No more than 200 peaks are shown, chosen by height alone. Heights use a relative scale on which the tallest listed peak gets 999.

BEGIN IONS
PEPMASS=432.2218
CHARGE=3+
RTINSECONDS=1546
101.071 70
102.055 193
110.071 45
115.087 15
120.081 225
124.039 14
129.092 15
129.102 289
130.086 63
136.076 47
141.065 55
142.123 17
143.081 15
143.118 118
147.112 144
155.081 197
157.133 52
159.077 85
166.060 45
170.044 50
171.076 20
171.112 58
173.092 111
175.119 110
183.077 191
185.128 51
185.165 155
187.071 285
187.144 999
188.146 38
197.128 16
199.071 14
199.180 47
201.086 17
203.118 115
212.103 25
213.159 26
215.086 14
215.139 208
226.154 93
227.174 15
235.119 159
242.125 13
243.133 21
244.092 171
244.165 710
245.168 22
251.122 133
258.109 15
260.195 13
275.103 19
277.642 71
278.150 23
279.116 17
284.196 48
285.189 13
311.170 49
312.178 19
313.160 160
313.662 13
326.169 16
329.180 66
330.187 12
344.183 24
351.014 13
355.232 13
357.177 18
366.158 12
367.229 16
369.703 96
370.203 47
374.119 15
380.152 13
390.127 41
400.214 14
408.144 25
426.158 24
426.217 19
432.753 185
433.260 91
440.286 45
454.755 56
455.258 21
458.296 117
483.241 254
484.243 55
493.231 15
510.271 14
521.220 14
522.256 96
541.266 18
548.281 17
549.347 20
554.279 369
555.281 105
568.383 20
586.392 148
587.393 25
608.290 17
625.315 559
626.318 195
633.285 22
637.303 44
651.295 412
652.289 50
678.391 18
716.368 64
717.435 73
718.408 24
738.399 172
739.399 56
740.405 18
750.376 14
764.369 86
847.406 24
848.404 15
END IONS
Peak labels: y1 175.119 | y2 312.178 | y3 426.217 | y4 483.241 | y4 2+ 242.125 | y5 554.279 | y5 2+ 277.642 | y6 625.315 | y6 2+ 313.160 | y7 738.399 | y7 2+ 369.703 | y9 2+ 454.755 | b2 201.086 | b3 258.109 | y6-NH3 608.290 | y10-H2O 2+ 510.271 | b2-H2O 183.077 | b5-H2O 426.158 | a1 102.055 | a2 173.092 | int. GEG 244.092 | int. GLI 284.196 | int. GLIA 355.232 | int. GEGL 357.177 | H immonium 110.071 | y6 2+ 13C 313.662 | y7 2+ 13C 370.203 | y9 2+ 13C 455.258 | y4 13C 484.243 | y5 13C 555.281 | y6 13C 626.318 | y7 13C 739.399 | y7 13C2 740.405
First choice: EAGEGLIAAGNHR
ID confidence: high
Mods: none | Formula: C53H87N19O19 | Theoretical neutral mass: 1293.6426 Da | Share of listed intensity explained: 33% | Bonds covered: 10 of 12 | Neutral mass: 1293.644 Da | Order taken from the database: E1-A2, G5-L6

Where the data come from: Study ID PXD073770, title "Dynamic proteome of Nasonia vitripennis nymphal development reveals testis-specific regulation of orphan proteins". The sample under study is from Nasonia vitripennis. The enzyme used for digestion was trypsin. Measured on Q Exactive HF.